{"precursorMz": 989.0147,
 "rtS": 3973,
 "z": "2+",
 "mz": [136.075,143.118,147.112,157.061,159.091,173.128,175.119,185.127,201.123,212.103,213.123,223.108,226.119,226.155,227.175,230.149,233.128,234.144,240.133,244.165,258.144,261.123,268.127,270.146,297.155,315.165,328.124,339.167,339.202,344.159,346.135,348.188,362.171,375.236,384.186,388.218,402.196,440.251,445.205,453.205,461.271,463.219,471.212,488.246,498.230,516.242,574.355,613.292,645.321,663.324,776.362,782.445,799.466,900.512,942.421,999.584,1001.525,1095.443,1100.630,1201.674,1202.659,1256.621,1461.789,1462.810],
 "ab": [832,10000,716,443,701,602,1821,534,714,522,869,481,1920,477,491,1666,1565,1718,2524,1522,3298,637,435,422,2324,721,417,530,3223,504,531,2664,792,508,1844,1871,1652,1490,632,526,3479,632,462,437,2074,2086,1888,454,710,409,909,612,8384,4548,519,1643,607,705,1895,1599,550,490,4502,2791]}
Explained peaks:
| m/z | ion |
|---|---|
| 147.112 | y1 |
| 234.144 | y2 |
| 348.188 | y3 |
| 461.271 | y4 |
| 574.355 | y5 |
| 799.466 | y7 |
| 900.512 | y8 |
| 999.584 | y9 |
| 1100.630 | y10 |
| 1201.674 | y11 |
| 1461.789 | y13 |
| 258.144 | b2 |
| 315.165 | b3 |
| 402.196 | b4 |
| 516.242 | b5 |
| 613.292 | b6 |
| 776.362 | b7 |
| 782.445 | y7-NH3 |
| 240.133 | b2-H2O |
| 297.155 | b3-H2O |
| 384.186 | b4-H2O |
| 498.230 | b5-H2O |
| 143.118 | a1 |
| 230.149 | a2 |
| 488.246 | a5 |
| 173.128 | int TV-CO |
| 201.123 | int TV |
| 212.103 | int NP |
| 226.119 | int PQ |
| 227.175 | int II |
| 233.128 | int PY-CO |
| 261.123 | int PY |
| 339.202 | int PQI |
| 344.159 | int PYT-H2O |
| 346.135 | int SGSN |
| 362.171 | int PYT |
| 440.251 | int TPQI |
| 463.219 | int PYTT |
| 136.075 | Y immonium |
Shortlist:
1) [Carbamidomethyl]-LSGSNPYTTVTPQIINSK (confidence 75%)
2) anything else (confidence 25%)
Measured neutral mass: 1976.015 Da

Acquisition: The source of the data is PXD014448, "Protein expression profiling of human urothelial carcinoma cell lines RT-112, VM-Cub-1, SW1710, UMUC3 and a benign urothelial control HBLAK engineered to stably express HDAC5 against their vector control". The sample analysed here came from Homo sapiens. The sample: strain: SW1710; material: cultured cells; genotype: HDAC5 overexpression (lentiviral); health: urothelial carcinoma; medium: DMEM GlutaMAX with 10% fetal calf serum. Cleaved with trypsin. Instrument = Q Exactive; fragmentation = HCD.